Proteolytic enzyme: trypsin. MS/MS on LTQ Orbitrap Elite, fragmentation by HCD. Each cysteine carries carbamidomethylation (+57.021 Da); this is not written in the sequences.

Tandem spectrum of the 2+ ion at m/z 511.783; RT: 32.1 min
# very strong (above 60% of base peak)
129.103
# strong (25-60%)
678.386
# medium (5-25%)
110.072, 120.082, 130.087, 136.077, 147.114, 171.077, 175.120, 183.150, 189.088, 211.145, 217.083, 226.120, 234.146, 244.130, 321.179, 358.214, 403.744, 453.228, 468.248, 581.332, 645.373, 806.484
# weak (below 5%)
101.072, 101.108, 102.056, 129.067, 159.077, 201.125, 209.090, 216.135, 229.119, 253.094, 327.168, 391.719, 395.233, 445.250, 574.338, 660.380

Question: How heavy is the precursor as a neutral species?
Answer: Taking the proton mass 1.00728 off the m/z and then multiplying by 2 gives 1021.551 Da.

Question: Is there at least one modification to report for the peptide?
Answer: Nope.

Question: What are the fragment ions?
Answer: 147.114: y(1), 234.146: y(2), 321.179: y(3), 468.248: y(4), 581.332: y(5), 678.386: y(6), 806.484: y(7), 403.744: y(7)++, 217.083: b(2), 129.103: y(1)-H2O, 130.087: y(1)-NH3, 216.135: y(2)-H2O, 660.380: y(6)-H2O, 395.233: y(7)-NH3++, 327.168: b(3)-H2O, 189.088: a(2), 358.214: internal-PLF, 445.250: internal-PLFS, 101.108: imm K, 120.082: imm F

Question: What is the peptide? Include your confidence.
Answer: {"TDKPLFSSK": 0.99}